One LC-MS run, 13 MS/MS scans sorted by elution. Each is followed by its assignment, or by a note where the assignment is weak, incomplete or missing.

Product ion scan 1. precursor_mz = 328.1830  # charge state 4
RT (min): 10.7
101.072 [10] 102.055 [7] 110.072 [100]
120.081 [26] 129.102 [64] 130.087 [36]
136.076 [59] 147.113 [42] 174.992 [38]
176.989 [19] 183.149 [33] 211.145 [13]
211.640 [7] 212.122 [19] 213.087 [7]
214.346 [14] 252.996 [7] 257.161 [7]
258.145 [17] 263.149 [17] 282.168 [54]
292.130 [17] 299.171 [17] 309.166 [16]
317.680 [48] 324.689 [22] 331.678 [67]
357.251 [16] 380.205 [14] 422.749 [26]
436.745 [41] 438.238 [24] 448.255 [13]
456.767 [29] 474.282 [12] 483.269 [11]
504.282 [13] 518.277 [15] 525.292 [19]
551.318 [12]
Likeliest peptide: PDRRHPLYQK
Estimated confidence: 90%
Cleavages seen: 7 of 9
What each peak is: 101.072 immonium Q; 110.072 immonium H; 129.102 y_1-H2O; 130.087 y_1-NH3; 136.076 immonium Y; 147.113 y_1; 183.149 internal PL-CO; 211.145 internal PL; 213.087 b_2; 257.161 y_2-H2O; 258.145 y_2-NH3; 263.149 b_4^2; 292.130 internal YQ; 324.689 y_5^2; 331.678 b_5^2; 380.205 b_6^2; 436.745 b_7^2; 438.238 y_3; 518.277 b_8^2; 525.292 b_4; 551.318 y_4

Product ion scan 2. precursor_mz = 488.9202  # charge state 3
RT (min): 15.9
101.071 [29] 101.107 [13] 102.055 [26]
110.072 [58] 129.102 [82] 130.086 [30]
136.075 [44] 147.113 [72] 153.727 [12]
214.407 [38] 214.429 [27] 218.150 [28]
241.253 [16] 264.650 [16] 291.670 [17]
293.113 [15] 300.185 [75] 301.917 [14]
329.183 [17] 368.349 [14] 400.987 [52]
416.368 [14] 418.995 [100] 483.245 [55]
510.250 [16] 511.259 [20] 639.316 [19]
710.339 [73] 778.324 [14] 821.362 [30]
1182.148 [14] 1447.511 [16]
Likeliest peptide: KRDQVQAEYEAK
Estimated confidence: 90%
Cleavages seen: 5 of 11
What each peak is: 101.071 immonium Q; 101.107 a_1; 102.055 immonium E; 129.102 y_1-H2O; 130.086 y_1-NH3; 136.075 immonium Y; 147.113 y_1; 218.150 y_2; 264.650 b_4^2; 329.183 y_3-H2O; 483.245 parent-NH3^3; 510.250 y_4; 511.259 b_4-NH3; 710.339 y_6; 821.362 y_7-NH3

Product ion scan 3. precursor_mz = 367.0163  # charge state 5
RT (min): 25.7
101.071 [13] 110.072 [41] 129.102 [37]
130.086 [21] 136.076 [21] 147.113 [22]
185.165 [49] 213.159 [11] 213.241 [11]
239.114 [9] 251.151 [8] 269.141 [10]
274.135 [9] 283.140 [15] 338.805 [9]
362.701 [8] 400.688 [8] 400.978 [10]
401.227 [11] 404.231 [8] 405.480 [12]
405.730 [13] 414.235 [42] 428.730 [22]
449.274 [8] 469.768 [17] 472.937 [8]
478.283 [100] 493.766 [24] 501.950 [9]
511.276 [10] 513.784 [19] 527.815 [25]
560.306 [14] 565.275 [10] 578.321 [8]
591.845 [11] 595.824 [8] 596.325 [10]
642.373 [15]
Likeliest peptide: LVPTHTQVPVHRRYK
Estimated confidence: 90%
Cleavages seen: 6 of 14
What each peak is: 101.071 immonium Q; 110.072 immonium H; 129.102 y_1-H2O; 130.086 y_1-NH3; 136.076 immonium Y; 147.113 y_1; 185.165 a_2; 213.159 b_2; 239.114 internal TH; 469.768 y_7-NH3^2; 478.283 y_7^2; 527.815 y_8^2; 565.275 internal PTHTQ; 591.845 y_9^2; 642.373 y_10^2

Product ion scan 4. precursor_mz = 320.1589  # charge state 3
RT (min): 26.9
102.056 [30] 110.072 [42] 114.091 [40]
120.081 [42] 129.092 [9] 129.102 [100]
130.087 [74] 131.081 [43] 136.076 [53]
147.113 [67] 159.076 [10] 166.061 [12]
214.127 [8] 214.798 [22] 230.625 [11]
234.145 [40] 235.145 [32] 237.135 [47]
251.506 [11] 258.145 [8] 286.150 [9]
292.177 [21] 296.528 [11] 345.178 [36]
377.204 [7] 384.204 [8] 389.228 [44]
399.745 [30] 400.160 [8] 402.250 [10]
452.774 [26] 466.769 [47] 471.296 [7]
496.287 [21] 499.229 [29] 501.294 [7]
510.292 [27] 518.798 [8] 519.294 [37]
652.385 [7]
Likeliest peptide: VHFDPESK
Estimated confidence: 80%
Runners-up: none of these (20%)
What each peak is: 102.056 immonium E; 110.072 immonium H; 120.081 immonium F; 129.102 y_1-H2O; 130.087 y_1-NH3; 147.113 y_1; 230.625 y_4^2; 234.145 y_2; 237.135 b_2; 345.178 y_3-H2O; 384.204 b_3; 400.160 internal HFD; 499.229 b_4

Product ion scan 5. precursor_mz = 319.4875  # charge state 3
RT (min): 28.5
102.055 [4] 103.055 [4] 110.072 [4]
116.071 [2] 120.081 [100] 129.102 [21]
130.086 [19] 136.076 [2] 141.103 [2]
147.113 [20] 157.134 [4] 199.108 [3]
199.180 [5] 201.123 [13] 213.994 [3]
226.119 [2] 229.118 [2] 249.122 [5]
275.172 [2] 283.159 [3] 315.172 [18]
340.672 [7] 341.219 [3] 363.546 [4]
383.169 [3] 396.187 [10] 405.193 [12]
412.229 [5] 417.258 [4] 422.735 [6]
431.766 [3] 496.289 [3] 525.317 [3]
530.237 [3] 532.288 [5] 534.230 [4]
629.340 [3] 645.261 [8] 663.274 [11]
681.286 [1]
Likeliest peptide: FEDRFDK
Estimated confidence: 85%
Runners-up: none of these (15%)
Cleavages seen: 4 of 6
What each peak is: 102.055 immonium E; 120.081 immonium F; 129.102 y_1-H2O; 130.086 y_1-NH3; 147.113 y_1; 249.122 a_2; 283.159 y_4^2; 340.672 y_5^2; 396.187 y_6-H2O^2; 405.193 y_6^2; 530.237 b_4-H2O; 534.230 internal DRFD

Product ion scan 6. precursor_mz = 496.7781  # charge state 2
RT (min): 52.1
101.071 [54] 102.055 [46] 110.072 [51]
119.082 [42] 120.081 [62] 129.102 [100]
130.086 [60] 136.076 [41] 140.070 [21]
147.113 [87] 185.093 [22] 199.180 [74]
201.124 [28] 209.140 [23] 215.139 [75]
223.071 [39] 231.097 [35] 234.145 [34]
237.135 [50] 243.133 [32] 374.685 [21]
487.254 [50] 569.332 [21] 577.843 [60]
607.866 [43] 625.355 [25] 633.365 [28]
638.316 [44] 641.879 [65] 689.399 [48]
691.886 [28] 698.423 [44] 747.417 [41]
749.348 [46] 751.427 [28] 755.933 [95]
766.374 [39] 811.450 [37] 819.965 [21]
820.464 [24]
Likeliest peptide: LLQAADSFK
Estimated confidence: 75%
Runners-up: none of these (25%)
What each peak is: 101.071 immonium Q; 120.081 immonium F; 129.102 y_1-H2O; 130.086 y_1-NH3; 147.113 y_1; 199.180 a_2; 374.685 y_7-H2O^2; 638.316 y_6; 749.348 y_7-NH3; 766.374 y_7

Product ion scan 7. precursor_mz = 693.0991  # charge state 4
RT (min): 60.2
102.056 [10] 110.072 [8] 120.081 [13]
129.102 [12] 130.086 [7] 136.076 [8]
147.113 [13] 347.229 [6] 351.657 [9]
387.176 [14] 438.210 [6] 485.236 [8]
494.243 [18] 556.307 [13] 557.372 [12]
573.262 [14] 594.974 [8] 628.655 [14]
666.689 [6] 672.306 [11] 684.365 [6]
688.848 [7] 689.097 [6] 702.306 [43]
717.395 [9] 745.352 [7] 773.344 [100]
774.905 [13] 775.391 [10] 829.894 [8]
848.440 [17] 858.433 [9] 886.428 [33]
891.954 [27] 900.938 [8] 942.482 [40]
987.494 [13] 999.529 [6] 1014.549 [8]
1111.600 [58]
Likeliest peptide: no confident match

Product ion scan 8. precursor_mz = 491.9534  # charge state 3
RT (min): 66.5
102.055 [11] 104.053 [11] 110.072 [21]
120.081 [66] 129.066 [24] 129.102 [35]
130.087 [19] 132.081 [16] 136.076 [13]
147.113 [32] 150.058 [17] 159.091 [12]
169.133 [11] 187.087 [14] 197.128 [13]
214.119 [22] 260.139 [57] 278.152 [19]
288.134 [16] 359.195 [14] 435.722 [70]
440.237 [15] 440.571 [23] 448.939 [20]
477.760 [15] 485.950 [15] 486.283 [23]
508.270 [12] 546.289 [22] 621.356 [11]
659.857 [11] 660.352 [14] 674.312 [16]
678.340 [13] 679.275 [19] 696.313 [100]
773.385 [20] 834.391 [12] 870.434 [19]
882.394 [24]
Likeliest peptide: ELRRGQILWFR
Estimated confidence: 55%
Runners-up: none of these (45%)
What each peak is: 102.055 a_1; 120.081 immonium F; 159.091 immonium W; 448.939 y_10^3; 485.950 parent-H2O^3; 486.283 parent-NH3^3; 508.270 y_3; 621.356 y_4
Another precursor seems to contribute: LPVEWPDK (2+), giving 147.113 y_1; 359.195 y_3; 674.312 y_5; 773.385 y_6; 870.434 y_7

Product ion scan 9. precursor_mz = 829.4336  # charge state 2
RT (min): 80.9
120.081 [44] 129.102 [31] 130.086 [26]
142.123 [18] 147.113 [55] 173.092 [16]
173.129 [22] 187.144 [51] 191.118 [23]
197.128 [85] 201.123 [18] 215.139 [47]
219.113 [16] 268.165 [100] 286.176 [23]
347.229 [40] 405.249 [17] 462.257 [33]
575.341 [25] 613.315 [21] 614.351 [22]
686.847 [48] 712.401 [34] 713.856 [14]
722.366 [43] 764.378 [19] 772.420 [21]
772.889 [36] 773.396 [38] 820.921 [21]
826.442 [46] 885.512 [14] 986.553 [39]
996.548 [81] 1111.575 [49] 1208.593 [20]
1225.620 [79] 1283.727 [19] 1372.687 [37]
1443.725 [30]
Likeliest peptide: no reliable match

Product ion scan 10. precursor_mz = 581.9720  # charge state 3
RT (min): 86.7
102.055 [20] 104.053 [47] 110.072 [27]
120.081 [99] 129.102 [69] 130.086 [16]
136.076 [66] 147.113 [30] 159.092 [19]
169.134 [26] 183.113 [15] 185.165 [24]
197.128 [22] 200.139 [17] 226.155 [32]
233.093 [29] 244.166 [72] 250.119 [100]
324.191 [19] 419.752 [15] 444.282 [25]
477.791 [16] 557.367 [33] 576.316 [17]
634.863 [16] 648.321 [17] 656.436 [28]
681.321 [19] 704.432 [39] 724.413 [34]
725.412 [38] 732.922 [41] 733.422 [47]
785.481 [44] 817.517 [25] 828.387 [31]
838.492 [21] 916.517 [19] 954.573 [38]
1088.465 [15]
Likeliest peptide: no peptide assigned

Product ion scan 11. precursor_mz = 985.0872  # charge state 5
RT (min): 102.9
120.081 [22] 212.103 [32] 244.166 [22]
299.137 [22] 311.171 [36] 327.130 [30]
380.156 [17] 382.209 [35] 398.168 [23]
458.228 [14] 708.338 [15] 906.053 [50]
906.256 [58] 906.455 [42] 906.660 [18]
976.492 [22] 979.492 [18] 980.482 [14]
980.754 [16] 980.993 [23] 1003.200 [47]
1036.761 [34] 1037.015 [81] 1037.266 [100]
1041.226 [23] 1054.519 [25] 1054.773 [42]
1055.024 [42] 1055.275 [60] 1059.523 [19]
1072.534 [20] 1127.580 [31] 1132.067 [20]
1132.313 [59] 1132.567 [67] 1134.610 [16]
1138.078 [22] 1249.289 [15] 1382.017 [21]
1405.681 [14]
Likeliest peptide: unknown

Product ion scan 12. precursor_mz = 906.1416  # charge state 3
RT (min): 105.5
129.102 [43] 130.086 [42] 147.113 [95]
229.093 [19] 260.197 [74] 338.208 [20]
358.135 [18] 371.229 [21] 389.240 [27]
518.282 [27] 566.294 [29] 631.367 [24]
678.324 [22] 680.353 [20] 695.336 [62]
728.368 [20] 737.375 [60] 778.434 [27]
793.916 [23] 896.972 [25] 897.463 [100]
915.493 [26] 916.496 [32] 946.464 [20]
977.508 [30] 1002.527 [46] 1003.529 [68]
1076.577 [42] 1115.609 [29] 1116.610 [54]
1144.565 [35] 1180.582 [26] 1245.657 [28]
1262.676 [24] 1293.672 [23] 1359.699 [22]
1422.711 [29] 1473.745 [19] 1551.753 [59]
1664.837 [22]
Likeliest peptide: unassigned

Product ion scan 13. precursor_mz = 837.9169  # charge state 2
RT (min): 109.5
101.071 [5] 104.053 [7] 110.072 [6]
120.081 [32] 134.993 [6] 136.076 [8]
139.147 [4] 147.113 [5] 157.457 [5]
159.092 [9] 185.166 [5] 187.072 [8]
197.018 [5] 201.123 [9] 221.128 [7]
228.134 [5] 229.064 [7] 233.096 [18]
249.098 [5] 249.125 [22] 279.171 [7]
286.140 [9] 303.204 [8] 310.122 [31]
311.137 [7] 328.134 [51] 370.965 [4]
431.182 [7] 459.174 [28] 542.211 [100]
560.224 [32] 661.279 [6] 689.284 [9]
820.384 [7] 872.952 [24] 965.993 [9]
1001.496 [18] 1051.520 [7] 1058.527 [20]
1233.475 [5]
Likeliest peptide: unknown

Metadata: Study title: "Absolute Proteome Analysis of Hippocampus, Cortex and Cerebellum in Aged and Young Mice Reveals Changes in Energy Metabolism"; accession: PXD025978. organism=Mus musculus. Proteolysis was carried out with trypsin. The peptide ions were fragmented by HCD; the mass spectrometer was Q Exactive HF.